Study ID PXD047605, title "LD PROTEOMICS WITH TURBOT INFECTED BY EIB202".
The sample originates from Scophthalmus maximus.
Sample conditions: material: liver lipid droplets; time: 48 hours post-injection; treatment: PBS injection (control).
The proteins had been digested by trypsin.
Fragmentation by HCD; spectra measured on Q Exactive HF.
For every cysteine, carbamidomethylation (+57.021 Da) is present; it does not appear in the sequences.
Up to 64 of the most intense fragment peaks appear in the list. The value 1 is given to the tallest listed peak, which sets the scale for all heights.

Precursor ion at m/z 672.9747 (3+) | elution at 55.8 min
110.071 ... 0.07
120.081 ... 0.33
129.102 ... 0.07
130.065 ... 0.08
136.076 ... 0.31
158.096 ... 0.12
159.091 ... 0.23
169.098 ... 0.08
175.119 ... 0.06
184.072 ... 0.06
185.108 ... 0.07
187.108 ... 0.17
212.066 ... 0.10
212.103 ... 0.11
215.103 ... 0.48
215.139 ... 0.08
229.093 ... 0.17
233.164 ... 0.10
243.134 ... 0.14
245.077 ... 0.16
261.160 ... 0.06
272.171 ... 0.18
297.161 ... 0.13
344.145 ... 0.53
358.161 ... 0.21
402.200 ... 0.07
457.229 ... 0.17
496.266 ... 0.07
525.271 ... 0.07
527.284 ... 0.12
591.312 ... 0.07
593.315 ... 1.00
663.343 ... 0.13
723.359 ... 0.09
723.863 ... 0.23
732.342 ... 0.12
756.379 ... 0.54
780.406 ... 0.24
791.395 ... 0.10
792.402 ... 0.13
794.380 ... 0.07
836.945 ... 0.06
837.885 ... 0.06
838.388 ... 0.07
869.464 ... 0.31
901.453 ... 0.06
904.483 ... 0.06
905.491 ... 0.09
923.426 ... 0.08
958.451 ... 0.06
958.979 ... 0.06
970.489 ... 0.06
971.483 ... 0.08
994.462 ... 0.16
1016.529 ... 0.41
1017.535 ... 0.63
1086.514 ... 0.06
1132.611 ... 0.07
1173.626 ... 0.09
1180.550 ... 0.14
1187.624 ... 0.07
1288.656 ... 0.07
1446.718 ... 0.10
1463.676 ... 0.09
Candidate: NNNPNPWWAEEFSHFK (very likely, 90%)
Explained intensity: 17% | Bonds covered: 7 of 15 | Residues the ladder does not order: P4-N5, P6-W7, E11-K16
Interpreted peaks:
- 120.08: Imm-F
- 159.09: Imm-W
- 229.09: b2
- 994.46: y8
- 1180.55: y9
- 732.34: y11++
- 212.07: b2-NH3
- 1463.68: y11
- 923.43: y7
- 838.39: y13++ isotope
- 129.10: y1-H2O
- 110.07: Imm-H
- 794.38: y6
- 837.89: y13++
Further peaks fit a co-eluting peptide: VDELLGTDGVFLYPSHPR [z=3] - y1 175.12, b2 215.10, y2 272.17, b3 344.15, b4 457.23, y4 496.27, y5 593.32, y6 756.38, y7 869.46, y8 1016.53